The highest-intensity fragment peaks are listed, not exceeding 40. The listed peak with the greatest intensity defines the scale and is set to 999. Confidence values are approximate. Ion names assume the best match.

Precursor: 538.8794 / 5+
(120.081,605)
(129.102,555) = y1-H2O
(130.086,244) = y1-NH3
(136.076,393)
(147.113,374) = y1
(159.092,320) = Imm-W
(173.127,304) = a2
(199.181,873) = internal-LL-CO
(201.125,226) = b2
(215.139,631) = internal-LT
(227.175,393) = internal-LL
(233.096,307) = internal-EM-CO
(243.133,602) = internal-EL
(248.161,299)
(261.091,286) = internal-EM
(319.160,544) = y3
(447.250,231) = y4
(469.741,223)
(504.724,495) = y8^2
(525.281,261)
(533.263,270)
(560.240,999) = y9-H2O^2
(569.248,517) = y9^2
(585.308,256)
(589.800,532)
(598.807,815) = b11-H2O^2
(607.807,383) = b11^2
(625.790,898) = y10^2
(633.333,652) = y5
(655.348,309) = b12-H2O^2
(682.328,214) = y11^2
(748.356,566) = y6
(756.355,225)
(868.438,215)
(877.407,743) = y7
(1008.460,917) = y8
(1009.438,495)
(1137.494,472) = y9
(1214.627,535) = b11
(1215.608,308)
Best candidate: ISQLTRMGPTELLIEMEDWKGDK
Confidence in the match: 99%
Could also be: none
Modified residues: none; Formula: C117H192N30O38S2; Error: +5.6 ppm; Explained intensity: 78%; Bond coverage: 12 of 22; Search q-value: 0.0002; Species: Homo sapiens; Measured neutral mass: 2689.361 Da; Order not fixed by the main ion series: I1-S2, Q3-E11, G21-D22

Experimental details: The sample was sourced from Homo sapiens. Sample conditions: material: L-PRF conditioned medium; extract: conditioned medium, 3 kDa ultrafiltration. Proteins were digested with trypsin. How were the spectra acquired? On LTQ Orbitrap Elite, using HCD.